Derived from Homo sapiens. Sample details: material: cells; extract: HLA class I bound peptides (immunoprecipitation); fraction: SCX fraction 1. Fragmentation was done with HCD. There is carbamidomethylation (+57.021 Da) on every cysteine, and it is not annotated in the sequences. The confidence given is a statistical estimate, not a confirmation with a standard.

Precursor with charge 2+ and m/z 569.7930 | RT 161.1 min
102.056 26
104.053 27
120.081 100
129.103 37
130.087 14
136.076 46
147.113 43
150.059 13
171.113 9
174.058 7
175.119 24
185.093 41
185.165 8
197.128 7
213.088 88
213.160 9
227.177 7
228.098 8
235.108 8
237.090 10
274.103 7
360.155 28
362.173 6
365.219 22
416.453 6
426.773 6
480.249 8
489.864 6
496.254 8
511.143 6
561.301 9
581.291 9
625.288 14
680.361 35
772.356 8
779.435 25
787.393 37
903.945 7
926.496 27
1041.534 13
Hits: {"PDFVVTDFAK": "99%"}
Mods: none
Molecular formula: C54H79N11O16
Calculated mass: 1137.5706 Da
Intensity explained: 61%
Backbone bonds with an ion: 8 of 9
Protein: Ubiquitin-like modifier-activating enzyme 1 (UBA1, P22314)
Species: Homo sapiens
Ions assigned: 120.081 -> F immonium; 129.103 -> y1-H2O+; 130.087 -> y1-NH3+; 147.113 -> y1+; 185.093 -> a2+; 213.088 -> b2+; 360.155 -> b3+; 362.173 -> internal DFV; 365.219 -> y3+; 480.249 -> y4+; 581.291 -> y5+; 680.361 -> y6+; 779.435 -> y7+; 926.496 -> y8+; 1041.534 -> y9+